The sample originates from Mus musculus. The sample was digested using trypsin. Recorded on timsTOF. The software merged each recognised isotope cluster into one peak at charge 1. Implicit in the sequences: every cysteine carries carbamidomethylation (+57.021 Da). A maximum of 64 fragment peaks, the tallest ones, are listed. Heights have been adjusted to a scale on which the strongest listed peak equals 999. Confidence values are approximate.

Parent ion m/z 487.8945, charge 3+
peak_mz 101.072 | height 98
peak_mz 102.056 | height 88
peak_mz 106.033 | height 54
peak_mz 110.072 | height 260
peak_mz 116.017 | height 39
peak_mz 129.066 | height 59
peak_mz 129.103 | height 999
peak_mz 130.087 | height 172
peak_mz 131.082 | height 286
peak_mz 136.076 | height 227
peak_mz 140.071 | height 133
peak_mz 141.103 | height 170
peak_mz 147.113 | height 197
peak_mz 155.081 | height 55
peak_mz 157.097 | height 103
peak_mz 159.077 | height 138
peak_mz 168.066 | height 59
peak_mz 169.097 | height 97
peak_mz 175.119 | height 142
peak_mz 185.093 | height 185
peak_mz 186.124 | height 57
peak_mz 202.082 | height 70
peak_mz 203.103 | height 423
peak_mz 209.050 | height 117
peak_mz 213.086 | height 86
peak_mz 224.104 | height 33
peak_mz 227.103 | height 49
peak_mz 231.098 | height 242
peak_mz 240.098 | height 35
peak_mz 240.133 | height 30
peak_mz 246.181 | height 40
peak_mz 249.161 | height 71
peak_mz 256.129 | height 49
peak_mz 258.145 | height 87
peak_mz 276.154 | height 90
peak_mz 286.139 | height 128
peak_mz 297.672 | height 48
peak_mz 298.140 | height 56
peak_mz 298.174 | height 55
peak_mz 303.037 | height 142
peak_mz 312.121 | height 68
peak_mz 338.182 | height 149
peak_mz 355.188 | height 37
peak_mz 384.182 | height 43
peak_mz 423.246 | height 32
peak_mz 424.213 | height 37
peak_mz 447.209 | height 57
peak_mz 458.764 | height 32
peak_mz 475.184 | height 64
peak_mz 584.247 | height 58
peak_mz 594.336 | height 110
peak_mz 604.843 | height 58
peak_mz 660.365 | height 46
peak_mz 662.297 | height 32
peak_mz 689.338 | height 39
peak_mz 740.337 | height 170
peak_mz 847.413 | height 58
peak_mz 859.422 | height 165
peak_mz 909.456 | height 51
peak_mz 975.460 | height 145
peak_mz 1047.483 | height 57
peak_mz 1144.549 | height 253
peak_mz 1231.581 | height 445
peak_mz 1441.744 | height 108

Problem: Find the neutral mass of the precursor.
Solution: 1460.662 Da, i.e. (m/z − 1.00728) × 3.

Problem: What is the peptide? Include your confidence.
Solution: TESPAEGKEQEEK (prob. 99%)

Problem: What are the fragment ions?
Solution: 129.103: y1-H2O | 1231.581: y11 | 203.103: y3^2 | 1144.549: y10 | 231.098: b2 | 147.113: y1 | 130.087: y1-NH3 | 101.072: Imm-Q | 276.154: y2 | 102.056: Imm-E | 258.145: y2-H2O | 213.086: b2-H2O | 847.413: y7 | 1047.483: y9 | 298.140: int(PAE) | 256.129: int(SPA) | 424.213: y7^2 | 662.297: y5

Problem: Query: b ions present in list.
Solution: b2.

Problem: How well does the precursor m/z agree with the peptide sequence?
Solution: From the calculated m/z, 487.8950, an error of -1.0 ppm follows.

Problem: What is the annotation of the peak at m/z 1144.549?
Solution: The peak at m/z 1144.549 is assigned to y10, which represents the last 10 residues (PAEGKEQEEK), charge 1+.

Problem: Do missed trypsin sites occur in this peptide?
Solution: missed=1; after K8.